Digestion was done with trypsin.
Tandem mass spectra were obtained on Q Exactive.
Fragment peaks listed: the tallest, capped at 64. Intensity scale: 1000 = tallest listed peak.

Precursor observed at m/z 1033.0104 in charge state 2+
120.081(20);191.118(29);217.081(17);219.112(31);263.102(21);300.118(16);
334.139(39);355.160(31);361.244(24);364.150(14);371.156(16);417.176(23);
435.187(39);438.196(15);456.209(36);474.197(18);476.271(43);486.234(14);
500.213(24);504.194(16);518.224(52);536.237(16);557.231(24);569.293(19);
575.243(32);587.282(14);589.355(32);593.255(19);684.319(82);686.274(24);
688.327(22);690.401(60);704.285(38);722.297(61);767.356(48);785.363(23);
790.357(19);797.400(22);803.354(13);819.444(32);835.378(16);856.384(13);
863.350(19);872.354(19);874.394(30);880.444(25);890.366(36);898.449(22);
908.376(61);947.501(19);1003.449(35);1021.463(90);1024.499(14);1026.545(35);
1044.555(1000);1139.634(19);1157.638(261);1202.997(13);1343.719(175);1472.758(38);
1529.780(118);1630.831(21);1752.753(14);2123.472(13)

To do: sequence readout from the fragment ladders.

The precursor has m/z 1033.0104 and charge 2+, which gives a neutral mass of 2064.006 Da.

Take water plus a proton (19.018) as the start and read the y series from the C-terminus:
y 361.244: +342.226 = residues left unassigned
y 476.271: +115.027 = D
y 589.355: +113.084 = L/I
y 690.401: +101.046 = T
y 819.444: +129.043 = E
y 947.501: +128.057 = Q
y 1044.555: +97.054 = P
y 1157.638: +113.083 = L/I
y 1343.719: +186.081 = W
y 1472.758: +129.039 = E
y 1529.780: +57.022 = G
y 1630.831: +101.051 = T
Beyond the last y ion, up to the whole peptide (MH+): 434.18 = residues left unassigned

b-ion ladder, read starting at the N-terminus, from a single proton (1.007):
b2 219.112: +218.105 = possibly A + F
b3 334.139: +115.027 = D
b4 435.187: +101.048 = T
b5 536.237: +101.050 = T
b6 593.255: +57.018 = G
b7 722.297: +129.042 = E
b8 908.376: +186.079 = W
b9 1021.463: +113.087 = L/I

These steps get as far as [gap 218.105]DTTGEWLPQETLD[gap 342.226], leaving the gaps open. Any L could be I.

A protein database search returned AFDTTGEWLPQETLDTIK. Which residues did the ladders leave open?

The gap of 218.105 is AF, calculated 218.106.
The gap of 342.226 is TIK, calculated 342.227.
Total: 2064.005 Da calculated, 2064.006 Da from the precursor.

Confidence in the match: firm, 99%
Peak assignments:
1044.555  y9
1157.638  y10
1343.719  y11
1529.780  y13
1021.463  b9
684.319  int PQETLD
722.297  b7
908.376  b8
690.401  y6
518.224  b5-18
476.271  y4
435.187  b4
334.139  b3
1472.758  y12
704.285  b7-18
456.209  int PQET
890.366  b8-18
1026.545  y9-18
1003.449  b9-18
589.355  y5
575.243  b6-18
819.444  y7
355.160  int PQE
219.112  b2
191.118  a2
361.244  y3
417.176  b4-18
1630.831  y14
263.102  int FD
120.081  imm F
947.501  y8
569.293  int PQETL
1139.634  y10-18
593.255  b6
474.197  int TGEW
217.081  int DT
536.237  b5
1024.499  precursor-17^2
486.234  int GEWL
364.150  int FDT